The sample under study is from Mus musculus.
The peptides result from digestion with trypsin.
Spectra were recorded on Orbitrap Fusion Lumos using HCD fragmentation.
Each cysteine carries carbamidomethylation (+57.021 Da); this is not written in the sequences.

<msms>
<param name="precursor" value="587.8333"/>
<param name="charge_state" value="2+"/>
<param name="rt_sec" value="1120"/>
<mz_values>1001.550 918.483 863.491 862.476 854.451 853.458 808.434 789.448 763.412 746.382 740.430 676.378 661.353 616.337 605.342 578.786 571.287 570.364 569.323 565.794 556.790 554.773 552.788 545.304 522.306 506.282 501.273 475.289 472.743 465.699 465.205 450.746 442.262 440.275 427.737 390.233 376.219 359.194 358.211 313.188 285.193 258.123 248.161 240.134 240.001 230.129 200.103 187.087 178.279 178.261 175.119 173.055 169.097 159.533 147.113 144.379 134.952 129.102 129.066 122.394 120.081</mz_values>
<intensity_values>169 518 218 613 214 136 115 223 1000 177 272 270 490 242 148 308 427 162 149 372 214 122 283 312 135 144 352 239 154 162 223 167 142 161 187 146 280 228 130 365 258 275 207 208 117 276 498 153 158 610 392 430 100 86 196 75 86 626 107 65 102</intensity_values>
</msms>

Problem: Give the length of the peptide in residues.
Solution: 12 residues long.

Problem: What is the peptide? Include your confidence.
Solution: GAALVSAVACKK (confidence 99%)

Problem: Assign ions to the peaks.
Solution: 147.113 [y1], 605.342 [y5], 676.378 [y6], 763.412 [y7], 862.476 [y8], 129.066 [b2], 200.103 [b3], 313.188 [b4], 740.430 [b9], 129.102 [y1-H2O], 746.382 [y7-NH3], 285.193 [a4]
Another precursor seems to contribute: AWEKADINTK, 2+, precursor 588.31. Ions: 248.161 [y2], 258.123 [b2], 475.289 [y4], 661.353 [y6], 789.448 [y7], 918.483 [y8]